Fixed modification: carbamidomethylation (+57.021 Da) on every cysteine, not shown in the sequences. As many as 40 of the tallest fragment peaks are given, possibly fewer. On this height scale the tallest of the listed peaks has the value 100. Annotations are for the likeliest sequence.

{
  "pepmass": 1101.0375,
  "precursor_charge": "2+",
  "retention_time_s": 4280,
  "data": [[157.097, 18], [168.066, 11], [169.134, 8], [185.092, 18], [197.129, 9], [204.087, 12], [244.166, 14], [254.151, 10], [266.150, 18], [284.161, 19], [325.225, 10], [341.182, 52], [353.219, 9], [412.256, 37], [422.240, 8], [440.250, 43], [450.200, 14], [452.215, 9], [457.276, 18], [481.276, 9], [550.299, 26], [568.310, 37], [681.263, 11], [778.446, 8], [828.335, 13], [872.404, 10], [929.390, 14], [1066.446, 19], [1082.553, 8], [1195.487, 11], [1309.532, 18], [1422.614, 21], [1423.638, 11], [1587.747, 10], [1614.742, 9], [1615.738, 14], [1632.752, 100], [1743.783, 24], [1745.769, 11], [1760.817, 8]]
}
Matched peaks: no assignments
Peptide candidates: unidentified
Measured neutral mass: 2200.060 Da

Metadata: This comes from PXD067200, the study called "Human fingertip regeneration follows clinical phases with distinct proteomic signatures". In terms of species, the sample is from Homo sapiens. Proteolysis was carried out with trypsin. The mass spectrometer used for acquisition was Q Exactive HF.